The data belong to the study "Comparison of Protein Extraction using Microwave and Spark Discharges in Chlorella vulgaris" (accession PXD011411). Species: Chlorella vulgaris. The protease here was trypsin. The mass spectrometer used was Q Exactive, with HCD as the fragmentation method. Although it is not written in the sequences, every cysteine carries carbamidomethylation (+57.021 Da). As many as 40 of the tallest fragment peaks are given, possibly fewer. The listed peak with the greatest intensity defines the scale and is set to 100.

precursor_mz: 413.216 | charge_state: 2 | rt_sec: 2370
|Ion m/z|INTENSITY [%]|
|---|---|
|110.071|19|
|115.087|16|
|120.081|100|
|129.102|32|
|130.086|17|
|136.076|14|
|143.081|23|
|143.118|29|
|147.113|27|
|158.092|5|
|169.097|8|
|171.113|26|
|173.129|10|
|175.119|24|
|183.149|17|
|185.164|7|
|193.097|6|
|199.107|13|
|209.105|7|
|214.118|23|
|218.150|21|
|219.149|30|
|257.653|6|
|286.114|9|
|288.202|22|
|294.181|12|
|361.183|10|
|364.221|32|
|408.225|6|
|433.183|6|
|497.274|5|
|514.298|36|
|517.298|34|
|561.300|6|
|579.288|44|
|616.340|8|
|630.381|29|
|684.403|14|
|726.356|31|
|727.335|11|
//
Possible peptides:
1) VFGNNFK [99%]
Modified residues: none
Chemical formula: C39H56N10O10
Theoretical neutral mass: 824.4181 Da
Share of listed intensity explained: 40%
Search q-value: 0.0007
Species: Chlorella vulgaris
Residues the ladder does not order: G3-N4
Ions assigned: imm F = 120.081; y1-18 = 129.102; y1-17 = 130.086; y1 = 147.113; a2 = 219.149; GNN internal = 286.114; y2 = 294.181; y3 = 408.225; FGNN internal = 433.183; y5 = 579.288; y6 = 726.356